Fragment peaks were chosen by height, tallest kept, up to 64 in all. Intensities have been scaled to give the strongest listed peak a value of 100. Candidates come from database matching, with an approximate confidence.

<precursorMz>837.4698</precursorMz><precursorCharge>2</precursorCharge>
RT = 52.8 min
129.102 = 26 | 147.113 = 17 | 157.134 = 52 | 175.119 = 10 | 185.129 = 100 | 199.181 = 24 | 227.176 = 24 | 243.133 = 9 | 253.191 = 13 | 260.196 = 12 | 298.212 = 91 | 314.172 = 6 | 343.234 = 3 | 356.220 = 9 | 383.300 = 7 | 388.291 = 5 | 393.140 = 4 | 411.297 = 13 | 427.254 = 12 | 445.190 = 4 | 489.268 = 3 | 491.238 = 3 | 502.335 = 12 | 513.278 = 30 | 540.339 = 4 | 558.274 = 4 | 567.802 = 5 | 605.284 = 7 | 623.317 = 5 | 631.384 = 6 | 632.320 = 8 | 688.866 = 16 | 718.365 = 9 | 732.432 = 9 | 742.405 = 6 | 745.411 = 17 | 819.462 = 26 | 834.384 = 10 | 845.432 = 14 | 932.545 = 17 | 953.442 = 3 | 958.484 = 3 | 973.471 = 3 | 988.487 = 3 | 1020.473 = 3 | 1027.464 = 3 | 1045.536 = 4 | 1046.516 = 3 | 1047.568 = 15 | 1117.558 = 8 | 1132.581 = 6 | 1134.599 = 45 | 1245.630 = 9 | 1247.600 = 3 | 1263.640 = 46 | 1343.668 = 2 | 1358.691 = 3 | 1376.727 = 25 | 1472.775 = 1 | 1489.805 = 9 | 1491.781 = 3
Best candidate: AILLESDLSTENKLK 0.99
PTMs: none | Molecular formula: C73H128N18O26 | Intensity explained: 79% | Bonds covered: 13 of 14 | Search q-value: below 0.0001 | Neutral mass: 1672.925 Da
Peak labels: 147.113 [y1]; 260.196 [y2]; 388.291 [y3]; 502.335 [y4]; 631.384 [y5]; 732.432 [y6]; 819.462 [y7]; 932.545 [y8]; 1047.568 [y9]; 1134.599 [y10]; 567.802 [y10^2]; 1263.640 [y11]; 632.320 [y11^2]; 1376.727 [y12]; 688.866 [y12^2]; 1489.805 [y13]; 745.411 [y13^2]; 185.129 [b2]; 298.212 [b3]; 411.297 [b4]; 540.339 [b5]; 742.405 [b7]; 129.102 [y1-H2O]; 1245.630 [y11-H2O]; 623.317 [y11-H2O^2]; 1472.775 [y13-NH3]; 157.134 [a2]; 383.300 [a4]; 199.181 [internal IL-CO]; 227.176 [internal IL]; 243.133 [internal LE]; 356.220 [internal LLE]; 445.190 [internal LESD]

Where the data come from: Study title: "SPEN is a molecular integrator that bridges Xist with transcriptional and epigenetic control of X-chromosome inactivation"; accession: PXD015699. The sample derives from Mus musculus. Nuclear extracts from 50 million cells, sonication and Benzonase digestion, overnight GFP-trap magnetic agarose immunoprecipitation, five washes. Recorded for this sample: material: nuclear extract; extract: GFP-trap immunoprecipitate. Digestion of the proteins employed trypsin. Instrument: Q Exactive HF-X; fragmentation: HCD.